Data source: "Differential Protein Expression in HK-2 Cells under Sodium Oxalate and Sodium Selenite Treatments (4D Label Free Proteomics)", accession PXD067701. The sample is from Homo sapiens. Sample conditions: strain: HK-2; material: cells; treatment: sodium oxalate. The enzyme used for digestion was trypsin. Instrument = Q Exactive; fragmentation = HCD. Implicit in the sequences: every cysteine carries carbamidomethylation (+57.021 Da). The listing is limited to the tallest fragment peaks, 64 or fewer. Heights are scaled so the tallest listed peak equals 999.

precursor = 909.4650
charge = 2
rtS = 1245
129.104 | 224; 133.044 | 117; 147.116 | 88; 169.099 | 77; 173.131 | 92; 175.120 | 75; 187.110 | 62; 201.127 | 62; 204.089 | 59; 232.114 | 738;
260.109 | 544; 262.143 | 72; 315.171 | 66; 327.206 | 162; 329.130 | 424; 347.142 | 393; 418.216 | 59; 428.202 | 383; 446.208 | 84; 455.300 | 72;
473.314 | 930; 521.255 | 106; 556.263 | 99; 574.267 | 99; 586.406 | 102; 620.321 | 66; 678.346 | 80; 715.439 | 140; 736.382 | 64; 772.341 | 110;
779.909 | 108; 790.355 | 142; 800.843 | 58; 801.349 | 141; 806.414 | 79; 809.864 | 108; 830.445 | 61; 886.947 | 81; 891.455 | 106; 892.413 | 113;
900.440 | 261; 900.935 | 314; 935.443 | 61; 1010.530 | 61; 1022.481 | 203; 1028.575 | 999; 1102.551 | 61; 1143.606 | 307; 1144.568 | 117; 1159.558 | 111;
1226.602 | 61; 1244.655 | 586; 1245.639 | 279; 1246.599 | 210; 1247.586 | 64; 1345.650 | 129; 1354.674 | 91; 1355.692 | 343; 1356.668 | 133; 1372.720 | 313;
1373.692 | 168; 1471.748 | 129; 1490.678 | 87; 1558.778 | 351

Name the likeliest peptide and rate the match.
CVSVQTDPTDEIPTKK
Assignment confidence: 99%
Close rivals: none

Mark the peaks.
129.104 y1-H2O | 133.044 a1 | 147.116 y1 | 169.099 int(VS-H2O) | 187.110 int(VS) | 232.114 a2 | 260.109 b2 | 315.171 int(SVQ) | 327.206 int(PTK) | 329.130 b3-H2O | 347.142 b3 | 418.216 a4 | 428.202 b4-H2O | 446.208 b4 | 455.300 y4-H2O | 473.314 y4 | 556.263 b5-H2O | 574.267 b5 | 586.406 y5 | 678.346 y12-NH3²⁺ | 715.439 y6 | 736.382 y13²⁺ | 772.341 b7-H2O | 779.909 y14²⁺ | 790.355 b7 | 900.440 prec-H2O²⁺ | 900.935 prec-NH3²⁺ | 1028.575 y9 | 1143.606 y10 | 1226.602 y11-H2O | 1244.655 y11 | 1354.674 y12-H2O | 1355.692 y12-NH3 | 1372.720 y12 | 1471.748 y13 | 1558.778 y14